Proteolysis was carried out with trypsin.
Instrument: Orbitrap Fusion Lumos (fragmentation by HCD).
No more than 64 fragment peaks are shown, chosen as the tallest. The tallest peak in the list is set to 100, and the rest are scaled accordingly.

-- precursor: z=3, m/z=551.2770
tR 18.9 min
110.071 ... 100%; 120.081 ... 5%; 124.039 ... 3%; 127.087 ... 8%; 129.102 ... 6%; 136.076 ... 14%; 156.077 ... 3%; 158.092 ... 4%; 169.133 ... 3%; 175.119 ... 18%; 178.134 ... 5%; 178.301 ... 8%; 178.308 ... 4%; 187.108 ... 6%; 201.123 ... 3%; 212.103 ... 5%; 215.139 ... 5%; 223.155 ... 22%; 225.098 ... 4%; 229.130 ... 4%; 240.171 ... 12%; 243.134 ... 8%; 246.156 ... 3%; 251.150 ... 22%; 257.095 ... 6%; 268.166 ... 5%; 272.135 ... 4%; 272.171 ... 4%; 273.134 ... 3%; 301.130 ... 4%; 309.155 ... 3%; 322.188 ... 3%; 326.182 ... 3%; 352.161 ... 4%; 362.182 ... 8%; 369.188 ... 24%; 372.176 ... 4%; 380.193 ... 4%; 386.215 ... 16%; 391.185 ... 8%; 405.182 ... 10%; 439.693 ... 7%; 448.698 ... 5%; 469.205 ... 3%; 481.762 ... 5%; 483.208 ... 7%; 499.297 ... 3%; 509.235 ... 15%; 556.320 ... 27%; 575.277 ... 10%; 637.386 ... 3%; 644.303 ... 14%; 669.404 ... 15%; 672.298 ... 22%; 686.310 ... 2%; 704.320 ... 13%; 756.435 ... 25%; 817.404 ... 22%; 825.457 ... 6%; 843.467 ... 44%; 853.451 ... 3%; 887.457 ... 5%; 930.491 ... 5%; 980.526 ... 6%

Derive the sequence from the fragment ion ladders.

Precursor record: m/z 551.2770 | charge 3+ | neutral mass 1650.809 Da.

y fragments, read from the C-terminus, starting with one water and one proton (19.018):
y1 175.119: +156.101 = R
y3 386.215: +211.096 = possibly N + P
y4 499.297: +113.082 = L/I
y5 556.320: +57.023 = G
y6 669.404: +113.084 = L/I
y7 756.435: +87.031 = S
y8 843.467: +87.032 = S
y9 980.526: +137.059 = H
The whole peptide (MH+) lies 671.29 above the last y ion, matching residues left unassigned

The b series is read from the N-terminus and starts from a proton (1.007):
b2 251.150: +250.143 = possibly H + L/I
b3 380.193: +129.043 = E
b4 509.235: +129.042 = E
b5 672.298: +163.063 = Y

From these steps alone: [250.143]EEYHSSLGL[211.096]R. L stands for leucine or isoleucine, which have the same mass.

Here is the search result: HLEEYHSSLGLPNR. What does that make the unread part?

HL weighs 250.143, for the gap of 250.143.
PN weighs 211.096, for the gap of 211.096.
The whole peptide comes to 1650.811 Da, against 1650.809 measured.

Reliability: 0.99
Peaks accounted for: 175.119 [y1], 386.215 [y3], 499.297 [y4], 556.320 [y5], 669.404 [y6], 756.435 [y7], 843.467 [y8], 980.526 [y9], 251.150 [b2], 380.193 [b3], 509.235 [b4], 672.298 [b5], 405.182 [b6++], 448.698 [b7++], 158.092 [y1-NH3], 272.135 [y2-NH3], 369.188 [y3-NH3], 825.457 [y8-H2O], 481.762 [y9-H2O++], 362.182 [b3-H2O], 439.693 [b7-H2O++], 483.208 [b8-H2O++], 223.155 [a2], 644.303 [a5], 201.123 [int SL], 212.103 [int PN], 215.139 [int LE-CO], 225.098 [int HS], 243.134 [int LE], 268.166 [int GLP], 273.134 [int YH-CO], 301.130 [int YH], 372.176 [int LEE], 110.071 [Imm-H], 136.076 [Imm-Y]